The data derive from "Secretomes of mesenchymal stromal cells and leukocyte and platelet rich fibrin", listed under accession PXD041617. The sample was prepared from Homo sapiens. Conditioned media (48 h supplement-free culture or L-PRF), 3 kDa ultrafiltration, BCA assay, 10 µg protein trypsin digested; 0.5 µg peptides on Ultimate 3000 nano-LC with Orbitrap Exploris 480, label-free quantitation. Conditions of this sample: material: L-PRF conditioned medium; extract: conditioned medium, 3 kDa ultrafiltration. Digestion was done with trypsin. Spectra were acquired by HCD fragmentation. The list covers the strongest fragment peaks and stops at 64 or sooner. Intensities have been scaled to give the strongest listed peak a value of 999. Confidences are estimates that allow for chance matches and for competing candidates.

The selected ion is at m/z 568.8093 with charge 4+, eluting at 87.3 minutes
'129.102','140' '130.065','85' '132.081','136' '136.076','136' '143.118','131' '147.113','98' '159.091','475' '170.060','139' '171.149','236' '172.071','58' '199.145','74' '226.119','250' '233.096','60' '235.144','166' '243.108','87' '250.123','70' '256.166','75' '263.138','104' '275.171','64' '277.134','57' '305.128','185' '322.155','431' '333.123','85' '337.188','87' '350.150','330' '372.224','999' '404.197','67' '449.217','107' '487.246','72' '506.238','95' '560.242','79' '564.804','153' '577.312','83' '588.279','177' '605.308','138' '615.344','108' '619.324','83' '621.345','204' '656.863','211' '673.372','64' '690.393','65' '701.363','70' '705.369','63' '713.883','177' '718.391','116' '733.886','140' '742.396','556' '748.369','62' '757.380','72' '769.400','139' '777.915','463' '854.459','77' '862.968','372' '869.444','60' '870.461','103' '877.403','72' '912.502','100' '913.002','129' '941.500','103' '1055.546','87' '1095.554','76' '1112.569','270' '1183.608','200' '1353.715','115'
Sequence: WYVVGLAGNAILREDKDPQK [very high, 99%]
PTMs: none
Formula: C103H162N28O30
Precursor mass error: +3.0 ppm
Matched intensity: 71%
Bond coverage: 15 of 19
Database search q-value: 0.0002
Protein's organism: Homo sapiens
Residues whose order the peaks leave open: W1-Y2, L12-D15
Interpreted peaks: 129.102 y1-H2O, 136.076 immonium Y, 147.113 y1, 159.091 immonium W, 171.149 int. VV-CO, 172.071 int. GN, 199.145 int. VV, 226.119 int. PQ, 235.144 int. YV-CO, 243.108 int. AGN, 256.166 int. VVG, 263.138 int. YV, 275.171 y2, 322.155 a2, 350.150 b2, 372.224 y3, 449.217 b3, 487.246 y4, 564.804 y9++, 577.312 a5, 605.308 b5, 615.344 y5, 621.345 y10++, 656.863 y11++, 690.393 a6, 705.369 y12-NH3++, 713.883 y12++, 718.391 b6, 733.886 y13-NH3++, 742.396 y13++, 769.400 y14-NH3++, 777.915 y14++, 854.459 y16-NH3++, 862.968 y16++, 912.502 y17++, 913.002 y17++ iso1